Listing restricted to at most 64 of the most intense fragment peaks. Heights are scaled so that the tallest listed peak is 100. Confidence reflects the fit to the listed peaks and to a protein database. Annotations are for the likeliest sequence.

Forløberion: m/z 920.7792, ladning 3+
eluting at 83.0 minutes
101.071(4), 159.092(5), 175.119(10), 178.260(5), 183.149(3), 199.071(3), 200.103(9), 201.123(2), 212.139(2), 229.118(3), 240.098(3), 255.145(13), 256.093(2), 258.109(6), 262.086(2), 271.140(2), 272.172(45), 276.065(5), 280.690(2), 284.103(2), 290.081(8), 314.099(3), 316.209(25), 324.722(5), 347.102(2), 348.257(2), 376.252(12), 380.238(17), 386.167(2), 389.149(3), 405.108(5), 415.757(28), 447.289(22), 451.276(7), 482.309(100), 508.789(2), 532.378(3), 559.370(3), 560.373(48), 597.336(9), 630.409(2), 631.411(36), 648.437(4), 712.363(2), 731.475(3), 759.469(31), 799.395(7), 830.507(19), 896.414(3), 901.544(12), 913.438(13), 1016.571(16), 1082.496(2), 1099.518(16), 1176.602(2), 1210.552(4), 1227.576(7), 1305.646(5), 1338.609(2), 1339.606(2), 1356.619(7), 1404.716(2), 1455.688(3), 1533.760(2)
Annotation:
101.07 → imm(Q)
159.09 → imm(W)
175.12 → y1
200.10 → int(AQ)
201.12 → int(EV-CO)
229.12 → int(EV)
240.10 → int(EQ-H2O)
255.15 → y2-NH3
258.11 → int(EQ)
262.09 → int(C(+57.02)E-CO)
271.14 → int(AQA)
272.17 → y2
276.07 → int(DC(+57.02))
290.08 → int(C(+57.02)E)
347.10 → int(ADC(+57.02))
348.26 → a1
376.25 → b1
386.17 → int(QAAD)
389.15 → int(C(+57.02)EV)
405.11 → int(DC(+57.02)E)
447.29 → b2
482.31 → y4
532.38 → a3
560.37 → b3
597.34 → y5
631.41 → b4
712.36 → y6
731.48 → a5
759.47 → b5
799.40 → y7
830.51 → b6
896.41 → y8-NH3
901.54 → b7
913.44 → y8
1016.57 → b8
1082.50 → y9-NH3
1099.52 → y9
1176.60 → b9
1210.55 → y10-NH3
1227.58 → y10
1305.65 → b10
1338.61 → y11-H2O
1339.61 → y11-H2O+i
1356.62 → y11
1404.72 → b11
1455.69 → y12
1533.76 → b12
Interpretation: (+304.21)-AALAQAADC(+57.02)EVEQWNSDDPIPR - confident
Elemental formula: C111[13C]7H183N31[15N]2O41S; Theoretical neutral mass: 2759.3145 Da; Precursor mass error: +0.4 ppm; Explained intensity: 82%; Protein match: Glyoxylate reductase/hydroxypyruvate reductase (Grhpr, Q91Z53); Position in protein: 21-42; Species: Mus musculus; Measured neutral mass: 2759.316 Da

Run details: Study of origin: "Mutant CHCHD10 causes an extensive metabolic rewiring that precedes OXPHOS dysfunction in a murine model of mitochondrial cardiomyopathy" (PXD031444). organism=Mus musculus. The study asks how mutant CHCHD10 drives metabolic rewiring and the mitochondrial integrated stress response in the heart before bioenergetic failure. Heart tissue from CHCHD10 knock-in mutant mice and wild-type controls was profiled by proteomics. Cleavage enzyme: trypsin. Tandem mass spectra were obtained on Orbitrap Fusion Lumos by means of HCD fragmentation.